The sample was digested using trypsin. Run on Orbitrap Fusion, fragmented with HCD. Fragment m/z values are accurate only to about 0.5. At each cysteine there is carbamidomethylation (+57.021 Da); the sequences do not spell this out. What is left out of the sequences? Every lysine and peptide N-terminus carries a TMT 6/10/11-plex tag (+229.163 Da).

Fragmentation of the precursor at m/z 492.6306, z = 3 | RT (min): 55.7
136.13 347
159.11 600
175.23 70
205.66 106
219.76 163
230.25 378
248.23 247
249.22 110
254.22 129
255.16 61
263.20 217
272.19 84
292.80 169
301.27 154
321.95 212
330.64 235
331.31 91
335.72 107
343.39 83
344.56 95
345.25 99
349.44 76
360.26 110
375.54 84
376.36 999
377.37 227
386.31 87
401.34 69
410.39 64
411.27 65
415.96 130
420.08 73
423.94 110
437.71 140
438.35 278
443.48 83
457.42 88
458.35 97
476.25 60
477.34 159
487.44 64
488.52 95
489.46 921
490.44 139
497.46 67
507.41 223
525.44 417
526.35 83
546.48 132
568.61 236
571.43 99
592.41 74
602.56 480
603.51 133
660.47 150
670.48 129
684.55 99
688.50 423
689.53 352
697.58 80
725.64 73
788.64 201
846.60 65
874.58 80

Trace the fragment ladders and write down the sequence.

Taking the precursor at m/z 492.6306 with its charge of 3+, we get a neutral mass of 1474.870 Da.

y series, read from the C-terminus, beginning at water plus a proton (19.018):
y1 376.36: +357.34 = K(+229.16)
y2 489.46: +113.10 = L/I
y3 602.56: +113.10 = L/I
y4 788.64: +186.08 = W
Interval from the last y ion to the full peptide (MH+): 687.24 = a mass that would fit K(+229.16) + T, after taking off the terminal +229.16

b ladder, read from the N-terminal end, beginning with a proton (1.007):
b1 301.27: +300.26 = A with the terminal +229.16
b2 438.35: +137.08 = H
b3 525.44: +87.09 = S
b4 688.50: +163.06 = Y
b5 874.58: +186.08 = W
(MH+ - H2O) less the final b ion: 583.29 = an open gap

The spectrum matches AHSYWLLK, whose calculated mass is 1474.870 Da. The steps do not tell L from I, so the letters chosen there are not shown by the ladders.

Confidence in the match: firm, 99%
Peak assignments:
376.36: y1
489.46: y2
602.56: y3
788.64: y4
476.25: y5(2+)
301.27: b1
438.35: b2
219.76: b2(2+)
525.44: b3
688.50: b4
874.58: b5
507.41: b3-H2O
670.48: b4-H2O
410.39: a2
497.46: a3
136.13: imm Y
159.11: imm W
377.37: y1+i
490.44: y2+i
526.35: b3+i
603.51: y3+i